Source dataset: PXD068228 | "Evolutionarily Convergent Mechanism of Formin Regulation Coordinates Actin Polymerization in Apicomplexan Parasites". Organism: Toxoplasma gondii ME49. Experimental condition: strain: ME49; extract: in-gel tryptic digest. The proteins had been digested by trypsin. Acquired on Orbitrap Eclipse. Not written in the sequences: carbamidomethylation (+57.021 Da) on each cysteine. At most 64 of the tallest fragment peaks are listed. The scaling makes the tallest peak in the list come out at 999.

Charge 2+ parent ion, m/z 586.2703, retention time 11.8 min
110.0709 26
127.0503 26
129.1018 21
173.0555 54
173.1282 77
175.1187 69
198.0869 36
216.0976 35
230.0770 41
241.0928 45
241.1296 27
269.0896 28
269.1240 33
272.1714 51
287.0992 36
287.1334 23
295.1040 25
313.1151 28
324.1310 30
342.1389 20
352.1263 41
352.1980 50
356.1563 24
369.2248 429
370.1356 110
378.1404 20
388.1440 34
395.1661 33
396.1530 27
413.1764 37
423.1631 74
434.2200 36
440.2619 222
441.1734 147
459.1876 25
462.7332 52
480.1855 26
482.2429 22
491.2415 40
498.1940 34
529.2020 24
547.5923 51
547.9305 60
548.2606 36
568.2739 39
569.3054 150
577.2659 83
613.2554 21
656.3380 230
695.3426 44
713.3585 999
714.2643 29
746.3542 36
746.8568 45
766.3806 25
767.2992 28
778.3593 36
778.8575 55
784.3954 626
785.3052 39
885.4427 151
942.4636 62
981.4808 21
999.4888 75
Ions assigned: 175.1187 [y1 +R], 272.1714 [y2 +P], 369.2248 [y3 +P], 440.2619 [y4 +A], 569.3054 [y5 +E], 656.3380 [y6 +S], 713.3585 [y7 +G], 784.3954 [y8 +A], 885.4427 [y9 +T], 942.4636 [y10 +G], 999.4888 [y11 +G], 173.0555 [b2 +GD], 230.0770 [b3 +G], 287.0992 [b4 +G], 388.1440 [b5 +T], 459.1876 [b6 +A], 352.1980 [y3-NH3], 695.3426 [y7-H2O], 766.3806 [y8-H2O], 434.2200 [y9-H2O^2], 462.7332 [y10-H2O^2], 981.4808 [y11-H2O], 491.2415 [y11-H2O^2], 269.0896 [b4-H2O], 370.1356 [b5-H2O], 441.1734 [b6-H2O], 498.1940 [b7-H2O], 714.2643 [b9-H2O], 785.3052 [b10-H2O], 577.2659 [precursor-H2O^2], 198.0869 [internal GGT-H2O], 216.0976 [internal GGT], 287.1334 [internal GGTA]
Possible identities:
1. GDGGTAGSEAPPR [99%]
Mods: none
Molecular formula: C46H74N16O20
Calculated mass: 1170.5265 Da
Share of listed intensity explained: 79%
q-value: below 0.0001
Source protein: Transmembrane protein (TGME49_290700, S8EX63)
Position in protein: 228-240
Measured neutral mass: 1170.526 Da